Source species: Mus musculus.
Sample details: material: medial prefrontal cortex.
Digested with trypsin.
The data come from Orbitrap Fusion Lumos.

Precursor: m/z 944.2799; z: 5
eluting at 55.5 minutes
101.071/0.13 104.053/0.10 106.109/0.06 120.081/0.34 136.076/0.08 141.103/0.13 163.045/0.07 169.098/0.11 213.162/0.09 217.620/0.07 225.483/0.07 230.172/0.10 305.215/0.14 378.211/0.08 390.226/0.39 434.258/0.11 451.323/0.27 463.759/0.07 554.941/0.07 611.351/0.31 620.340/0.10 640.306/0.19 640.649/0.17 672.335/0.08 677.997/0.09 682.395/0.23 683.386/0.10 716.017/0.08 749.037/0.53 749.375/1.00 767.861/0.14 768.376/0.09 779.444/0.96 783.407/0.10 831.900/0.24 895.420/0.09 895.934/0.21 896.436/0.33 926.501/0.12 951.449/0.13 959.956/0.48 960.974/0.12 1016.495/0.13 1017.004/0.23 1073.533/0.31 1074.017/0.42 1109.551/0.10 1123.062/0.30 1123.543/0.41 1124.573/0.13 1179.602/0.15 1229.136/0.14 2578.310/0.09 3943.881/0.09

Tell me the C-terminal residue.
Lysine (K).

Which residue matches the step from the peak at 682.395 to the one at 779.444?
Subtraction gives 97.049, which matches the residue mass of proline (P) (97.053).

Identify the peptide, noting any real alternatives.
* (tmtpro)-EWYQQTHEQQQQLNVLVLASSSTVVMQDESFPAC(cam)K(tmtpro), 0.99

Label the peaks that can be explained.
Imm-Q 101.071, Imm-M 104.053, Imm-F 120.081, Imm-Y 136.076, int PA-28 141.103, int PA 169.098, int VL 213.162, whole tag 305.215, y4^2 390.226, b1 434.258, y1 451.323, y5^2 463.759, y2 611.351, b2 620.340, y3 682.395, b9^2 767.861, y4 779.444, b3 783.407, b10^2 831.900, b11^2 895.934, b11^2 iso1 896.436, y5 926.501, b12-17^2 951.449, b12^2 959.956, b13^2 1016.495, b13^2 iso1 1017.004, b14^2 1073.533, b15^2 1123.062, b6-17 1123.543, y7-18 1124.573, b16^2 1179.602, b17^2 1229.136

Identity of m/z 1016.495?
m/z 1016.495 is b13^2: the first 13 residues (EWYQQTHEQQQQL), charge 2+.